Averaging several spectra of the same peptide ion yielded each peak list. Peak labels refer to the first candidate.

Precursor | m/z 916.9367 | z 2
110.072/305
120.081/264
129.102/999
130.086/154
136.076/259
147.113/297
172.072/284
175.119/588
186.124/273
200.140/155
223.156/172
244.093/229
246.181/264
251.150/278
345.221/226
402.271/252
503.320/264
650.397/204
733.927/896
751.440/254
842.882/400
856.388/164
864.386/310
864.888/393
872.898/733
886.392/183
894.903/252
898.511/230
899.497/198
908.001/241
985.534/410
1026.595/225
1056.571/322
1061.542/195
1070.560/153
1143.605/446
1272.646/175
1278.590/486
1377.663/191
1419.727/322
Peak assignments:
y1	147.113
y2	246.181
y4	402.271
y5	503.320
y7	751.440
y8	898.511
y9	985.534
y10	1056.571
y11	1143.605
y12	1272.646
b2	172.072
y1-H2O	129.102
y1-NH3	130.086
Imm-F	120.081
First choice: GNSSTNESASFTFTGVVK (confidence 99%)
Intensity explained: 36%; Residues the ladder does not order: G1-N2, S3-N6, T12-F13, G15-V16

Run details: The sample was prepared from Escherichia coli. Precursor fragmentation: HCD.